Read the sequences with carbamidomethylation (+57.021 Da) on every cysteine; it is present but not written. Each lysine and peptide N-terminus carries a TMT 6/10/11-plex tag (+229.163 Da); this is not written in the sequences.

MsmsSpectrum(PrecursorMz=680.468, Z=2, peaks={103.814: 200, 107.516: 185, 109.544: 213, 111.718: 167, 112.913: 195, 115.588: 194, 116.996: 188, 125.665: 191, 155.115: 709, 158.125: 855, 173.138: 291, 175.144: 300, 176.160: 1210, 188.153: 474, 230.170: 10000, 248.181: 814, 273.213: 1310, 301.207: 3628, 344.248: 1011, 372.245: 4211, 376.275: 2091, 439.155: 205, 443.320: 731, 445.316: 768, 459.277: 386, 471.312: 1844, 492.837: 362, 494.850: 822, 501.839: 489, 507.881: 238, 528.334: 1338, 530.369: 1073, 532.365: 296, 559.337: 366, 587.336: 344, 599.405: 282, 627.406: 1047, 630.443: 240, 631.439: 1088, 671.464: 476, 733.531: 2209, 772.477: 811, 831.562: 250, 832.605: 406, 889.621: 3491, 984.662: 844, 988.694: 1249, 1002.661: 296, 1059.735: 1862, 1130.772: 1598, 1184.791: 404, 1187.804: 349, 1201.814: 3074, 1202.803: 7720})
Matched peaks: 376.28 -> y_1 +K; 733.53 -> y_2 +K; 832.61 -> y_3 +V; 889.62 -> y_4 +G; 445.32 -> y_4 2+; 988.69 -> y_5 +V; 494.85 -> y_5 2+; 1059.74 -> y_6 +A; 530.37 -> y_6 2+; 301.21 -> b_1 +A; 372.25 -> b_2 +A; 471.31 -> b_3 +V; 528.33 -> b_4 +G; 627.41 -> b_5 +V; 984.66 -> b_6 +K; 492.84 -> b_6 2+; 273.21 -> a_1; 344.25 -> a_2; 443.32 -> a_3; 599.41 -> a_5; 671.46 -> parent-H2O 2+; 230.17 -> whole tag
Likeliest peptide: AAVGVKK (0.99)
Chemical formula: C54[13C]12H117N12[15N]3O14
Calculated mass: 1358.9218 Da
Backbone bonds with an ion: 6 of 6
From protein: Large ribosomal subunit protein uL4 (RPL4, P36578)
Position in protein: 385-391
Order not shown by the fragments: none

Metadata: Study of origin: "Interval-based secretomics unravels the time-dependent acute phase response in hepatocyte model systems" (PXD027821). The biological source of the sample is Homo sapiens. For digestion, trypsin was used. Acquisition was done on Q Exactive.